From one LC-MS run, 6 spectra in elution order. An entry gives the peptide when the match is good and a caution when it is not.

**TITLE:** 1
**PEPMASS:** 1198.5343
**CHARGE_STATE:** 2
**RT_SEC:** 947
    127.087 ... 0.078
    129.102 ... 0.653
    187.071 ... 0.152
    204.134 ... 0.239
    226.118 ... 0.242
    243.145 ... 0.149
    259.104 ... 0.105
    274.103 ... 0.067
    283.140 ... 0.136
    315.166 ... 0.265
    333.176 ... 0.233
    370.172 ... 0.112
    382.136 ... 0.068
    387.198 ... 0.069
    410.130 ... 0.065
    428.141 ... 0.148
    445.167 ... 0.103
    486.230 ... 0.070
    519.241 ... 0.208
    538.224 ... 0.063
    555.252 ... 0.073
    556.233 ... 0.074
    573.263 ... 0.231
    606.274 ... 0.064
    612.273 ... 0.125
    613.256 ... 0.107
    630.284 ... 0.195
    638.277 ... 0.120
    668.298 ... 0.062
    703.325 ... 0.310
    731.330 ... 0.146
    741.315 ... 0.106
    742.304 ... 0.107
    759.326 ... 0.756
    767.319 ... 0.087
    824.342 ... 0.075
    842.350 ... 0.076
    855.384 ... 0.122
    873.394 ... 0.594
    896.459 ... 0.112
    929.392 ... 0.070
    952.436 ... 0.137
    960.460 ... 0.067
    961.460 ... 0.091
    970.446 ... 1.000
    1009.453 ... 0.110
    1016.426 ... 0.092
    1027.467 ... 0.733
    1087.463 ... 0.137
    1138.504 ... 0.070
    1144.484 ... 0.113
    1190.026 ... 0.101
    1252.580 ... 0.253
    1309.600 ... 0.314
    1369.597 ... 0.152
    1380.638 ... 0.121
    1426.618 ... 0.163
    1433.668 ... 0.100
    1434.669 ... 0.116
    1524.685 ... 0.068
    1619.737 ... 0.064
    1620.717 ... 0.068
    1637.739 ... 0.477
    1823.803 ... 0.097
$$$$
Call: GESGNKGEP[+15.9949]GSAGPQGPP[+15.9949]GPSGEEGK
Est. probability: 0.75
Other candidates: something else [0.25]
Labelled peaks:
* 970.446 = y10
* 759.326 = b8
* 1027.467 = y11
* 129.102 = y1-H2O
* 873.394 = y9
* 1637.739 = y18
* 1309.600 = y14
* 703.325 = y7
* 315.166 = y3-H2O
* 1252.580 = y13
* 226.118 = int(PQ)
* 204.134 = y2
* 333.176 = y3
* 573.263 = b6
* 519.241 = y5
* 630.284 = b7
* 1426.618 = b16
* 187.071 = b2
* 1369.597 = b15
* 243.145 = int(NK)
* 428.141 = b5-NH3
* 731.330 = a8
* 952.436 = y10-H2O
* 1087.463 = b12
* 283.140 = int(GPQ)
* 612.273 = b7-H2O
* 855.384 = y9-H2O
* 1380.638 = y15
* 1144.484 = b13
* 1009.453 = y11-H2O
* 742.304 = b8-NH3
* 613.256 = b7-NH3
* 741.315 = b8-H2O
* 259.104 = int(SGN)
* 445.167 = b5
* 1190.026 = p-NH3++
* 1823.803 = y20
* 1016.426 = b11
* 556.233 = b6-NH3
* 555.252 = b6-H2O
* 1138.504 = y12-NH3
* 929.392 = b10
* 387.198 = int(SGNK)
* 1524.685 = y17
* 1620.717 = y18-NH3
* 274.103 = b3
* 1619.737 = y18-H2O
* 606.274 = y6

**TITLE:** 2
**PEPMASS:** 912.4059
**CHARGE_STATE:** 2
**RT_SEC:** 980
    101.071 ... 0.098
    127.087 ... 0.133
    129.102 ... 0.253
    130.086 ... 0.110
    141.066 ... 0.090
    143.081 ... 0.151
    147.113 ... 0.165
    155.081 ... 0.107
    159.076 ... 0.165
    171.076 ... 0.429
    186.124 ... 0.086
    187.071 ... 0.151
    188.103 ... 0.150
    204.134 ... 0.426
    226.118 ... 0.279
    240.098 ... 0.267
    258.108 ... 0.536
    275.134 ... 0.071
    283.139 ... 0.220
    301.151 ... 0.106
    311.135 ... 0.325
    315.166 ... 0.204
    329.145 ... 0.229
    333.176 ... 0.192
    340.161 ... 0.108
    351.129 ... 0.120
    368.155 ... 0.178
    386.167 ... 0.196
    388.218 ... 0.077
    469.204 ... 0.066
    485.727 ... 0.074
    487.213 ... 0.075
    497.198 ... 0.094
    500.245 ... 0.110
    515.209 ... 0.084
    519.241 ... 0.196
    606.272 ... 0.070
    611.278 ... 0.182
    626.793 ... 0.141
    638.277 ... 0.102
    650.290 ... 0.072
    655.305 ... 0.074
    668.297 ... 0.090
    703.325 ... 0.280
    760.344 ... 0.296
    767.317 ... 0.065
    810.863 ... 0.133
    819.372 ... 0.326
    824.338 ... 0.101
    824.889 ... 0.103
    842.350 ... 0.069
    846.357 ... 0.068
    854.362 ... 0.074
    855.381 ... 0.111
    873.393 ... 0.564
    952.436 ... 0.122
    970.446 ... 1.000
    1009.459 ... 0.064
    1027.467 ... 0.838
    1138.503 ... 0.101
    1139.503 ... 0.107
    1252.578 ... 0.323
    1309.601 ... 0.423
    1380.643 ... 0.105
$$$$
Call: GEP[+15.9949]GSAGPQGPP[+15.9949]GPSGEEGK
Est. probability: 0.70
Other candidates: something else [0.30]
Labelled peaks:
* 970.446 = y10
* 1027.467 = y11
* 873.393 = y9
* 258.108 = int(P[+15.9949]GS)
* 171.076 = int(P[+15.9949]G)
* 204.134 = y2
* 1309.601 = y14
* 819.372 = y18++
* 1252.578 = y13
* 760.344 = y8
* 703.325 = y7
* 226.118 = int(PQ)
* 240.098 = int(P[+15.9949]GS-H2O)
* 129.102 = y1-H2O
* 329.145 = int(P[+15.9949]GSA)
* 283.139 = int(GPQ)
* 315.166 = y3-H2O
* 386.167 = int(P[+15.9949]GSAG)
* 519.241 = y5
* 333.176 = y3
* 159.076 = a2
* 147.113 = y1
* 187.071 = b2
* 143.081 = int(P[+15.9949]G-CO)
* 626.793 = y13++
* 127.087 = int(GP-CO)
* 810.863 = y18-NH3++
* 952.436 = y10-H2O
* 855.381 = y9-H2O
* 130.086 = y1-NH3
* 340.161 = int(GPQG)
* 155.081 = int(GP)
* 1139.503 = y12-NH3 iso1
* 1380.643 = y15
* 1138.503 = y12-NH3
* 101.071 = immonium Q
* 497.198 = b6-H2O
* 186.124 = y2-H2O
* 515.209 = b6
* 487.213 = a6
* 485.727 = y10++
* 854.362 = b10
* 655.305 = y14++
* 606.272 = y6
* 1009.459 = y11-H2O

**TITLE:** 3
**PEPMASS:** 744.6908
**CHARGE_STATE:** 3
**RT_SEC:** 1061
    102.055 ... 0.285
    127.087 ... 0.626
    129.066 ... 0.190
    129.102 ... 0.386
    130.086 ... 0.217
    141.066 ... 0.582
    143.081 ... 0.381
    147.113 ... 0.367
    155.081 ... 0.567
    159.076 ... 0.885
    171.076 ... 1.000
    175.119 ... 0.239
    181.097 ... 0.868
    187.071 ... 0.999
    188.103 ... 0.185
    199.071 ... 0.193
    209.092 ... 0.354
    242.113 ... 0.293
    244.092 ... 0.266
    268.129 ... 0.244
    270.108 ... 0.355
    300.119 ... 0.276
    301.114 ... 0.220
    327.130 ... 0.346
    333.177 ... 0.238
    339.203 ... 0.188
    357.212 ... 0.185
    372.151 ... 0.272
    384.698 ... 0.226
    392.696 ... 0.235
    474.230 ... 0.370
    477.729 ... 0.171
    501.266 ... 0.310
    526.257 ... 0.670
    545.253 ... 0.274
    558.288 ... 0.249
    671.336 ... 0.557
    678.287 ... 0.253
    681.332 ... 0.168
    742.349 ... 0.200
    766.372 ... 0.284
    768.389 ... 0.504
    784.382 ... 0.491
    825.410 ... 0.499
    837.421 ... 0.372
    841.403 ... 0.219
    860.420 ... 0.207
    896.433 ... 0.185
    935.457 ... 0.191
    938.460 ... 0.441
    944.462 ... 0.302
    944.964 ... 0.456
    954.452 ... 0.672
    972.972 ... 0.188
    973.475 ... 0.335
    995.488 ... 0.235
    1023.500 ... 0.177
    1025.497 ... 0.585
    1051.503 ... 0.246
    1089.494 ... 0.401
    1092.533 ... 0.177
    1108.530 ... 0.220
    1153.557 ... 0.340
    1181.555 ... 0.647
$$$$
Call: GETGPAGRP[+15.9949]GEVGPP[+15.9949]GP[+15.9949]P[+15.9949]GPAGEK
Est. probability: 0.35
Other candidates: something else [0.65]
Labelled peaks:
* 171.076 = int(P[+15.9949]G)
* 187.071 = b2
* 159.076 = a2
* 954.452 = y10
* 526.257 = y11++
* 1181.555 = b13
* 127.087 = int(GP-CO)
* 155.081 = int(GP)
* 671.336 = y7
* 784.382 = y8
* 944.964 = y20++ iso1
* 129.102 = y1-H2O
* 143.081 = int(P[+15.9949]G-CO)
* 147.113 = y1
* 270.108 = b3-H2O
* 327.130 = b4-H2O
* 1153.557 = a13
* 973.475 = y21++ iso1
* 501.266 = y5
* 944.462 = y20++
* 102.055 = immonium E
* 766.372 = y8-H2O
* 300.119 = int(P[+15.9949]GE)
* 558.288 = y6
* 1051.503 = y11
* 268.129 = int(GPP[+15.9949])
* 333.177 = y3
* 392.696 = y8++
* 1108.530 = y12
* 841.403 = y9
* 130.086 = y1-NH3
* 860.420 = y18++
* 935.457 = y20-H2O++
* 129.066 = int(AG)
* 972.972 = y21++
* 1023.500 = y22++
* 477.729 = y10++

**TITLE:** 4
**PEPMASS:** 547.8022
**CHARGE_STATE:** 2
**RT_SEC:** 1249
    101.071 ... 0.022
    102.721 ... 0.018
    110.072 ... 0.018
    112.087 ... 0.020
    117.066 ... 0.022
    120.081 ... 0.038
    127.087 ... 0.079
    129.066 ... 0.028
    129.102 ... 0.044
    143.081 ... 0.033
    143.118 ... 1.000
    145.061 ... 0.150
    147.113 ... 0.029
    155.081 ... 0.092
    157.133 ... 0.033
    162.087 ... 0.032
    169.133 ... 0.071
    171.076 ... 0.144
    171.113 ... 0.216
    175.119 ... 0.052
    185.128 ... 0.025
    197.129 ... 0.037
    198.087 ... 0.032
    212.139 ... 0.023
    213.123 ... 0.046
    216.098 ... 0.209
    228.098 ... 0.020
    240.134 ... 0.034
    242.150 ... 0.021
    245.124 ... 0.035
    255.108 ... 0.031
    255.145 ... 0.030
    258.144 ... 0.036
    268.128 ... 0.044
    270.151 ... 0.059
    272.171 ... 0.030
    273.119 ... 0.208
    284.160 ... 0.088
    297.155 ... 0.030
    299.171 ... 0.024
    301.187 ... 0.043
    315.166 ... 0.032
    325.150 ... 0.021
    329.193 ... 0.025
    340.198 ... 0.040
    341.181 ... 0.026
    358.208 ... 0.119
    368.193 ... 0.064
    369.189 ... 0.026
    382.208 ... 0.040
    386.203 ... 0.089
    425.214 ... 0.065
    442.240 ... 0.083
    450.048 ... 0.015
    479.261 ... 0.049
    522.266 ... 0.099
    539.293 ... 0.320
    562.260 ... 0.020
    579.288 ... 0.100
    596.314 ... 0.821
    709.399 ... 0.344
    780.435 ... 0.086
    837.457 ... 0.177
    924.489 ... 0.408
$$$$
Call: GISGAIGPP[+15.9949]GPR
Est. probability: 0.75
Other candidates: something else [0.25]
Labelled peaks:
* 143.118 = a2
* 596.314 = y6
* 924.489 = y10
* 709.399 = y7
* 539.293 = y5
* 171.113 = b2
* 216.098 = int(SGA)
* 837.457 = y9
* 145.061 = int(SG)
* 171.076 = int(P[+15.9949]G)
* 358.208 = a5
* 579.288 = y6-NH3
* 522.266 = y5-NH3
* 155.081 = int(GP)
* 386.203 = b5
* 780.435 = y8
* 442.240 = y4
* 127.087 = int(GP-CO)
* 425.214 = y4-NH3
* 368.193 = b5-H2O
* 175.119 = y1
* 268.128 = int(GPP[+15.9949])
* 382.208 = y8-NH3++
* 258.144 = b3
* 240.134 = b3-H2O
* 157.133 = int(AI-CO)
* 143.081 = int(P[+15.9949]G-CO)
* 315.166 = b4
* 198.087 = int(SGA-H2O)
* 272.171 = y2
* 297.155 = b4-H2O
* 255.145 = y2-NH3
* 129.066 = int(GA)
* 329.193 = y3
* 185.128 = int(AI)
* 299.171 = int(GAIG)
* 117.066 = int(SG-CO)
* 101.071 = int(GA-CO)
* 325.150 = int(GPP[+15.9949]G)
* 242.150 = int(GAI)
* 112.087 = immonium R-NH3

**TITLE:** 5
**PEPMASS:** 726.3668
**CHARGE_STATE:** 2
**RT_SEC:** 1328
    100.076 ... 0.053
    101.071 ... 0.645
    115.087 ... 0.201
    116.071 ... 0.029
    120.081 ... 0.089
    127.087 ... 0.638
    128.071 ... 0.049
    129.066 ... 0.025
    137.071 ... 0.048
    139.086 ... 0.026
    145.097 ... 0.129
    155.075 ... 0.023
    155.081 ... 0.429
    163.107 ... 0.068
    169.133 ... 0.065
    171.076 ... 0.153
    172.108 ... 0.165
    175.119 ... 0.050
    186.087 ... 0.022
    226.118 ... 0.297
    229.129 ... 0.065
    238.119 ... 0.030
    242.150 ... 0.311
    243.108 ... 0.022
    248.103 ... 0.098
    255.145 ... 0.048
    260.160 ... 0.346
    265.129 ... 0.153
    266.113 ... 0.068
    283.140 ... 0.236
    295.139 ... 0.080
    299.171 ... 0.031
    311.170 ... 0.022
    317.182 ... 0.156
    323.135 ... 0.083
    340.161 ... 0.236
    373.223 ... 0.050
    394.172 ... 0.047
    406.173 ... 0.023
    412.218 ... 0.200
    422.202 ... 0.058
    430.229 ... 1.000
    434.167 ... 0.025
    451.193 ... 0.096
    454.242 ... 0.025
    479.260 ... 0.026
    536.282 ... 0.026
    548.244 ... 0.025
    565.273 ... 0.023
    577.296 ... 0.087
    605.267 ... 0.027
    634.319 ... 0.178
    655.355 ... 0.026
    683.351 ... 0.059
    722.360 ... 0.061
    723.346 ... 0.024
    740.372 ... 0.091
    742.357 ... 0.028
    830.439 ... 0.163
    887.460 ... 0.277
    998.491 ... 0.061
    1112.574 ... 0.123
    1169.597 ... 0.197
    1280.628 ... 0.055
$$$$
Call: GPQGPQGPVGFP[+15.9949]GP[+15.9949]K
Est. probability: 0.75
Other candidates: something else [0.25]
Labelled peaks:
* 430.229 = y4
* 101.071 = immonium Q
* 127.087 = a2
* 155.081 = b2
* 260.160 = y2
* 242.150 = y2-H2O
* 226.118 = int(PQ)
* 887.460 = y9
* 340.161 = b4
* 283.140 = b3
* 412.218 = y4-H2O
* 1169.597 = y12
* 634.319 = y6
* 830.439 = y8
* 317.182 = y3
* 265.129 = b3-H2O
* 171.076 = int(P[+15.9949]G)
* 1112.574 = y11
* 120.081 = immonium F
* 577.296 = y5
* 323.135 = b4-NH3
* 266.113 = b3-NH3
* 998.491 = y10-NH3
* 1280.628 = y13-NH3
* 255.145 = a3
* 137.071 = b2-H2O
* 299.171 = y3-H2O
* 605.267 = b7-NH3
* 536.282 = int(PQGPVG)
* 479.260 = int(PQGPV)
* 548.244 = b6-NH3
* 565.273 = b6
* 186.087 = int(QG)
* 311.170 = int(GPVG)

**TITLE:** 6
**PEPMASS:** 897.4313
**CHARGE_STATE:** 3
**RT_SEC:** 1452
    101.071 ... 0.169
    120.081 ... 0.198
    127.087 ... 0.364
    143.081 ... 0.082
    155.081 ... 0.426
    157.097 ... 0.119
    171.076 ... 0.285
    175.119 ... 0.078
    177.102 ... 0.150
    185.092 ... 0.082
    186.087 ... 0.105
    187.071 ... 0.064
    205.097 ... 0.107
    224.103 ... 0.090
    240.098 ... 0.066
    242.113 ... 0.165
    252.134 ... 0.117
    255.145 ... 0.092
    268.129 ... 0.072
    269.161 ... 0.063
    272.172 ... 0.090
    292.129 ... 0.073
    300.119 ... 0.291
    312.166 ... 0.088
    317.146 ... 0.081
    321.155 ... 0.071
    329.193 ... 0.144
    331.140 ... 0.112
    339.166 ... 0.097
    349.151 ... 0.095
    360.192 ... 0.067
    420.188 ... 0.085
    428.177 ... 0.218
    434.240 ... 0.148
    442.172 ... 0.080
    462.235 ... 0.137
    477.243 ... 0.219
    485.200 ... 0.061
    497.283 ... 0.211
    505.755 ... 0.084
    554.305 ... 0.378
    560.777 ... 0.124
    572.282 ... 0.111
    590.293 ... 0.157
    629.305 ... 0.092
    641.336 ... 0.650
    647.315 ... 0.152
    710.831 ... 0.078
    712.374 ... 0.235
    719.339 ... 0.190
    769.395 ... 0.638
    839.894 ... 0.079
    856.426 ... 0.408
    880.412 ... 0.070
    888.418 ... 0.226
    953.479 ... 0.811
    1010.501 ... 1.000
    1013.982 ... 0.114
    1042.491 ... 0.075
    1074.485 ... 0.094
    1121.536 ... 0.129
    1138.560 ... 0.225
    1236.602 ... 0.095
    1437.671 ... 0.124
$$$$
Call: no reliable match

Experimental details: Species sampled: Homo sapiens. Recorded for this sample: material: Dupuytren's cord explant tissue; clinical group: Dupuytren's disease. Digested with trypsin. Recorded on Q Exactive.